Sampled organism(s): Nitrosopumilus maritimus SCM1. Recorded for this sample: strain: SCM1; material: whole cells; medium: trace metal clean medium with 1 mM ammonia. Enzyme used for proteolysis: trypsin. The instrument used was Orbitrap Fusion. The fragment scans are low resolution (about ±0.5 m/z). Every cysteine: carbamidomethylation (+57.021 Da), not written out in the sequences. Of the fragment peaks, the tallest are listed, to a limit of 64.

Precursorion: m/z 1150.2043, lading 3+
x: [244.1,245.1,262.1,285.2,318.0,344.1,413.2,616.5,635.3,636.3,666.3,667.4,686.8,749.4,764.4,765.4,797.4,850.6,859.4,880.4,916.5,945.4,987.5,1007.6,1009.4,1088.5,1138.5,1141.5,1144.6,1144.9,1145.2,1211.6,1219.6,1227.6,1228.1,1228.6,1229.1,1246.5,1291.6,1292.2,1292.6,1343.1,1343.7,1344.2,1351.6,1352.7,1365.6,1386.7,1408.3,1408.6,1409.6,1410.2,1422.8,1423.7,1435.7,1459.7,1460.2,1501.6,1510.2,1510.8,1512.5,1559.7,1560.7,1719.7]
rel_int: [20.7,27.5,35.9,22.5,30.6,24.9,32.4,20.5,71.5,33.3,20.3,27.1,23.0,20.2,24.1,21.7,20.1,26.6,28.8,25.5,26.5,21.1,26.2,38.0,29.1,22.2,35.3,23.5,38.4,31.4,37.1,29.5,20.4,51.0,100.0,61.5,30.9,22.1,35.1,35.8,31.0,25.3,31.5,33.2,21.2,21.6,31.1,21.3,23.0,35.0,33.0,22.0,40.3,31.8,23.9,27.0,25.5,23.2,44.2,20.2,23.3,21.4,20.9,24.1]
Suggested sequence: TSELTTSFKPVQDIAICGECGFKDEPFEDK (very likely, 90%)
Modifications: only the fixed ones
Calculated mass: 3447.5850 Da
Error: +1.7 ppm
Explained intensity: 31%
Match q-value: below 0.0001
Source protein: Regulatory protein ArsR (Nmar_1628, A9A646)
Precursor neutral mass: 3447.591 Da
Order taken from the database: T1-E3, L4-T6, P10-I16, C17-C20, G21-F22, K23-D24, P26-E28, D29-K30
Peak annotations: 244.1 = y2-H2O+, 245.1 = y2-NH3+, 262.1 = y2+, 318.0 = b3+, 413.2 = b4-H2O+, 635.3 = y5+, 636.3 = y5+ isotope, 764.4 = y6+, 859.4 = y14++, 1007.6 = y8+, 1144.6 = precursor-H2O+++, 1211.6 = y10+, 1227.6 = y21++, 1291.6 = y22++, 1343.1 = b24++, 1365.6 = y23++, 1408.6 = y24++